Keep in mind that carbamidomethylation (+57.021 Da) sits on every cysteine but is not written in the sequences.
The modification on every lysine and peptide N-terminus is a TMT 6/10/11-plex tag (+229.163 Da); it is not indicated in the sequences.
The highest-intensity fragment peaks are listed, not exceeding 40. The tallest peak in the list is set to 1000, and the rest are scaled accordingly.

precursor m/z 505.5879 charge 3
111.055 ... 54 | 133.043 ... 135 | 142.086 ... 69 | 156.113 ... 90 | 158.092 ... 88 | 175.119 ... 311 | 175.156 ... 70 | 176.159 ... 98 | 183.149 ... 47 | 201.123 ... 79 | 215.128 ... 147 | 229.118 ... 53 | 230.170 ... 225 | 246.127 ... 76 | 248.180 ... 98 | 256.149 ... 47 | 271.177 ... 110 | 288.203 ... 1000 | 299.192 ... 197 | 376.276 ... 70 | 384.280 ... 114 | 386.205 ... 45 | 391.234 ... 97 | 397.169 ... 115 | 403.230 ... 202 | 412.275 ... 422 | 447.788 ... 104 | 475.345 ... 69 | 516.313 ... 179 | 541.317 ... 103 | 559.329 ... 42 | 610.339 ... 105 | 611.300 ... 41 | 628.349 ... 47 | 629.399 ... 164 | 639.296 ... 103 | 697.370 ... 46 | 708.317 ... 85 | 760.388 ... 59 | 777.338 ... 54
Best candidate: S(ph)LESCLLDLR
Probability correct: 0.99
Molecular formula: C58[13C]4H109N15[15N]O23PS; Explained intensity: 67%; Bond coverage: 7 of 9; Source protein: Protein FAM83H (FAM83H, Q6ZRV2); Taxon: Homo sapiens; Neutral mass: 1513.742 Da; Stretches of unproven order: L2-E3, S4-C5
Labelled peaks: Imm-C(cam) (133.043), y1-NH3 (158.092), y1 (175.119), LD-CO internal (201.123), LD internal (229.118), whole tag (230.170), y2-NH3 (271.177), y2 (288.203), y3-NH3 (386.205), b1 (397.169), y3 (403.230), b2-H3PO4 (412.275), y4 (516.313), b3-H3PO4 (541.317), a3 (611.300), b4-H3PO4 (628.349), y5 (629.399), b3 (639.296), b4-H2O (708.317)

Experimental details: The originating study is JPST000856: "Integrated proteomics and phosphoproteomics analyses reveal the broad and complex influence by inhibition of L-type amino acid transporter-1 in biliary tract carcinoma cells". The sample comes from Homo sapiens. Conditions of this sample: strain: KKU-213; material: biliary tract cancer cells; extract: IMAC phosphopeptide enrichment. Protein digestion was performed with trypsin. For these measurements the instrument was Q Exactive.